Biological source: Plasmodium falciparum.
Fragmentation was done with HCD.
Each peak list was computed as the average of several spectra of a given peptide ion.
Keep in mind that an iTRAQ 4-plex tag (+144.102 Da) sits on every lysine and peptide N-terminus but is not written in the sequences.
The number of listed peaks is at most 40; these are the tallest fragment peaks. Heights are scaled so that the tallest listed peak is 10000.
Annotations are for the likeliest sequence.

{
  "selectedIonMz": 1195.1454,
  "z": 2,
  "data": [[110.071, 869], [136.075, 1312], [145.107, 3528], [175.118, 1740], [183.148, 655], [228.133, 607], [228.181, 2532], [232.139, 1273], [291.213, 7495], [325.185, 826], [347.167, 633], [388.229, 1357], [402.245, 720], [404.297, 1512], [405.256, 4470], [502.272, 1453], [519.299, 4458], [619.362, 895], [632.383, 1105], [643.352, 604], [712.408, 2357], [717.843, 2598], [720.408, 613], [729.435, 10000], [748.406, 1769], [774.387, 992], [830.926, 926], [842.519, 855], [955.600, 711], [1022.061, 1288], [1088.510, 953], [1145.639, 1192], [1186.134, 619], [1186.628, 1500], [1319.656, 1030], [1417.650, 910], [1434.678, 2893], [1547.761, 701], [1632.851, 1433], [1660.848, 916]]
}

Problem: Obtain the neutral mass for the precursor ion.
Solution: 2388.276 Da = 2 × (m/z − 1.00728).

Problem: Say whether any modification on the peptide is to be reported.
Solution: None.

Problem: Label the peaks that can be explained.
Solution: 145.11 is tag ion | 228.13 is internal-LN | 232.14 is b1 | 291.21 is y1 | 325.19 is internal-PLN | 347.17 is b2 | 388.23 is y2-NH3 | 402.25 is internal-KE | 405.26 is y2 | 502.27 is y3-NH3 | 519.30 is y3 | 619.36 is b3 | 632.38 is y4 | 712.41 is y5-NH3 | 717.84 is b9++ | 720.41 is a4 | 729.44 is y5 | 748.41 is b4 | 774.39 is b10++ | 830.93 is b11++ | 842.52 is y6 | 955.60 is y7 | 1022.06 is y14++ | 1186.13 is precursor-H2O++ | 1186.63 is precursor-NH3++ | 1319.66 is b8 | 1417.65 is b9-NH3 | 1434.68 is b9 | 1547.76 is b10 | 1632.85 is a11 | 1660.85 is b11

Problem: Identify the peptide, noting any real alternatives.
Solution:
#1 SDKEWNRDDLLPLNNK, probability 99%

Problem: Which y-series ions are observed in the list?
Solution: y1, y2, y3, y4, y5, y6, y7 and y14.

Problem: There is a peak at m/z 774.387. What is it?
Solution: It is b10++ at m/z 774.387: the first 10 residues (SDKEWNRDDL), charge 2+.

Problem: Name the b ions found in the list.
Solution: b1, b2, b3, b4, b8, b9, b10 and b11.